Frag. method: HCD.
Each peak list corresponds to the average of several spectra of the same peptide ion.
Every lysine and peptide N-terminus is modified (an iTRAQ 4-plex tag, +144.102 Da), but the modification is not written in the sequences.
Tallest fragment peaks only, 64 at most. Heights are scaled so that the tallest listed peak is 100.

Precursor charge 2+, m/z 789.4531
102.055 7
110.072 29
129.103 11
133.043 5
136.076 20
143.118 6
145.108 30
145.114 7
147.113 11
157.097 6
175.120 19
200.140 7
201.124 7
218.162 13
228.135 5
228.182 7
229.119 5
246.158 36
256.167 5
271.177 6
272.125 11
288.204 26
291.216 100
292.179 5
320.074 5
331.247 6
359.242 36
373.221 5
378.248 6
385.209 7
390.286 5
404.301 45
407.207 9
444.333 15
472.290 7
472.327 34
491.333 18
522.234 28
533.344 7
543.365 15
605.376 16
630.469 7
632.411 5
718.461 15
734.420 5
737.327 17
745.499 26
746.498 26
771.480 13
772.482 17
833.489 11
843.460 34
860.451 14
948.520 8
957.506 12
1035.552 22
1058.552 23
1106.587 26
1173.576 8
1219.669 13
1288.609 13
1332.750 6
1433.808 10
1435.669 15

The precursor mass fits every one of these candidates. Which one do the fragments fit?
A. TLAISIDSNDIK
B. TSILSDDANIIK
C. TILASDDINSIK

Choice C (TILASDDINSIK). Totals of matched b and y ions: 9 for A, 4 for B and 16 for C.

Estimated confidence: high, 99%
Peaks accounted for:
* 145.108 = tag ion
* 200.140 = int. IN-28
* 201.124 = int. SI
* 218.162 = a1
* 228.135 = int. IN
* 229.119 = int. DI
* 246.158 = b1
* 291.216 = y1
* 331.247 = a2
* 359.242 = b2
* 404.301 = y2
* 444.333 = a3
* 472.327 = b3
* 491.333 = y3
* 543.365 = b4
* 605.376 = y4
* 718.461 = y5
* 833.489 = y6
* 860.451 = b7
* 948.520 = y7
* 1035.552 = y8
* 1106.587 = y9
* 1219.669 = y10
* 1332.750 = y11